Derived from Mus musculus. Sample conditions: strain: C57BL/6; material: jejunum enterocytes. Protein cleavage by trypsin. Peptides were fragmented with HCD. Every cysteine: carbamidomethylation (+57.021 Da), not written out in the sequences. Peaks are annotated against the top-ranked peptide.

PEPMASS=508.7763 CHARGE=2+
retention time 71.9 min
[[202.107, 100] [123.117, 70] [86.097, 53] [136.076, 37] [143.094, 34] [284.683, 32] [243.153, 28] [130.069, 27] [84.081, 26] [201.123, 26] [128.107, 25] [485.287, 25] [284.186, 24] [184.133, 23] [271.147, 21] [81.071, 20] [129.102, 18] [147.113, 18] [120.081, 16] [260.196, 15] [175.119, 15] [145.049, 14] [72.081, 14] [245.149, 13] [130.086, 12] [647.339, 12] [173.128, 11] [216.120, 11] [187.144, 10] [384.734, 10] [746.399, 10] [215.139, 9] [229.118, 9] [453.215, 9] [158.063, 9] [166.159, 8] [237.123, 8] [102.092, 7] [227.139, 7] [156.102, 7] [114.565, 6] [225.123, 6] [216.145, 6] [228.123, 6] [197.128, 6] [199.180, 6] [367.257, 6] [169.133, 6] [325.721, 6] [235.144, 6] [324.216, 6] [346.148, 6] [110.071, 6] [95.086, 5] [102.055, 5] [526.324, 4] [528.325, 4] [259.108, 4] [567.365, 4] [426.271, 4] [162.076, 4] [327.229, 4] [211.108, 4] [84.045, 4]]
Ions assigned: imm V = 72.081, imm K-NH3 = 84.081, imm L/I = 86.097, y1-H2O = 129.102, a1 = 130.069, y1-NH3 = 130.086, y1 = 147.113, b1 = 158.063, a2 = 243.153, y2 = 260.196, b2 = 271.147, y7 = 647.339, y8 = 746.399
Best candidate: [+26.0157]-MLVSGAGDIK
How sure: 0.70